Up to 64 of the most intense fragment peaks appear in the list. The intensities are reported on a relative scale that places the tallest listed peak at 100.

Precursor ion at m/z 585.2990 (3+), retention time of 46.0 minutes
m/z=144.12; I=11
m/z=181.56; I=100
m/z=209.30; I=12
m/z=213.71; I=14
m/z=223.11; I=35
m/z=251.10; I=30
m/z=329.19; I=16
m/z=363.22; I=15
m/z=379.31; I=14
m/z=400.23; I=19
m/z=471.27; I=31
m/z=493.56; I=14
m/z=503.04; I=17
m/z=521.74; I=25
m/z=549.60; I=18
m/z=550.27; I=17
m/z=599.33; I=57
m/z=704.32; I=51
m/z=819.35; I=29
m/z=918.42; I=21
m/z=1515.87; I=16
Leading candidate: KVQAEDEANGLQAAPGR (highly likely)
Formula: C72H120N24O27; Intensity explained: 26%; Protein: CAP-Gly domain-containing linker protein 1 (Clip1, Q922J3); Order not shown by the fragments: K1-G10, P15-R17
Ions assigned: 329.19 y3, 400.23 y4, 471.27 y5, 521.74 b10++, 599.33 y6

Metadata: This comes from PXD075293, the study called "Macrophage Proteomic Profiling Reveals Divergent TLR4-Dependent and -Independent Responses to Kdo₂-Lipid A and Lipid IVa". The biological source of the sample is Mus musculus. Experimental condition: strain: immortalized bone-marrow-derived macrophages (iBMDM); material: cells; genotype: AOAH knockout; treatment: Pam3CSK4 priming then transfected Kdo2-lipid A (double stimulation); time: 6 h priming then 24 h transfection. Cleaved with trypsin. Instrument and fragmentation method: LTQ Orbitrap Elite, HCD.